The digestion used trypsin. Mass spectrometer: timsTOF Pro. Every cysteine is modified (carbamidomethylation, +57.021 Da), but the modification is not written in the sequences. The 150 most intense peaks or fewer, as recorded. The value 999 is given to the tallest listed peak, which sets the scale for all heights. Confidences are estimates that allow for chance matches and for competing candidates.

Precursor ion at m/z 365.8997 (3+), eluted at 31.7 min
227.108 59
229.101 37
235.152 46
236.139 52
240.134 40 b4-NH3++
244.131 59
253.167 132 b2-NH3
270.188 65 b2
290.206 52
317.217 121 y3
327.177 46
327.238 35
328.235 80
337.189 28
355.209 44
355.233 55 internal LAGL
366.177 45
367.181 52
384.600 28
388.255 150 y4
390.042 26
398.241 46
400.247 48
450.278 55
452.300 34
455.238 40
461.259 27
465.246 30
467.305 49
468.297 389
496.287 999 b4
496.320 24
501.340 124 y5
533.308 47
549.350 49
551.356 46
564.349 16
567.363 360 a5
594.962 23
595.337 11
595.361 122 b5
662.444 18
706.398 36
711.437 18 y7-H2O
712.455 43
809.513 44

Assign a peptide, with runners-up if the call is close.
* LRPEVLAGLK [confident, 99%]

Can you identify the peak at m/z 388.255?
The peak at m/z 388.255 is the ion y4, which here means the last 4 residues (AGLK), charge 1+.

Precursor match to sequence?
A theoretical m/z of 365.9010 puts the error at -3.6 ppm.